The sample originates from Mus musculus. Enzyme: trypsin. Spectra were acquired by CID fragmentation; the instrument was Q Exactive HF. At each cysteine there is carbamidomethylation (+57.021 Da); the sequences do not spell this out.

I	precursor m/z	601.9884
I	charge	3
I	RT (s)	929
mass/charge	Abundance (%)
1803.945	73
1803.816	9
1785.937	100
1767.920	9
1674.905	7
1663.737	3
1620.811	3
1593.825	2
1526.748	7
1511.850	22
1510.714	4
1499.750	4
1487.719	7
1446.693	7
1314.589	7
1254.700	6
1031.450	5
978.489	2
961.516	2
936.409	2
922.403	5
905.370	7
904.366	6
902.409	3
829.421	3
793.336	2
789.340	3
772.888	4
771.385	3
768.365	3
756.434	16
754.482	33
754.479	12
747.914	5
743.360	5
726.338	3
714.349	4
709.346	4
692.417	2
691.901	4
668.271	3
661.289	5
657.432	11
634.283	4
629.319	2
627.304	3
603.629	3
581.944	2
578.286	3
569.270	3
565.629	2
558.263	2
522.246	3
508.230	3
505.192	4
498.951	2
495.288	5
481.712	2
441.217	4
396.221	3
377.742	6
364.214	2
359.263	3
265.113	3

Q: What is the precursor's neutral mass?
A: Evaluating 3 × (m/z − 1.00728) gives 1802.943 Da.

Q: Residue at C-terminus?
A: Residue: lysine (K).

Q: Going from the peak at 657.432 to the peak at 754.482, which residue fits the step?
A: Observed 97.050, residue mass 97.053, matched to proline (P).

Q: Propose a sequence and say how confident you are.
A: EYEKEQDKPANLVLK, very strong, 99%

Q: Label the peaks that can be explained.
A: a2 at 265.113, y3 at 359.263, y7++ at 377.742, internal PANL at 396.221, internal PANLV at 495.288, y6 at 657.432, b5-H2O at 661.289, y12++ at 691.901, b12-H2O++ at 714.349, y13-NH3++ at 747.914, y7 at 754.482, y13++ at 756.434, b13++ at 772.888, b6-H2O at 789.340, b14++ at 829.421, b7-H2O at 904.366, b7-NH3 at 905.370, y11 at 1254.700, b11-H2O at 1314.589, y13 at 1511.850, b13-H2O at 1526.748, y14 at 1674.905, p at 1803.945

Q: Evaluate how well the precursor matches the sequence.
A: The theoretical m/z is 601.9878, which gives an error of +1.1 ppm.

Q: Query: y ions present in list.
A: y3, y6, y7, y11, y12, y13 and y14.

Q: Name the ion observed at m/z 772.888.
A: Assignment for m/z 772.888: b13++, i.e. the first 13 residues (EYEKEQDKPANLV), charge 2+.

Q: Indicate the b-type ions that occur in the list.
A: b13 and b14.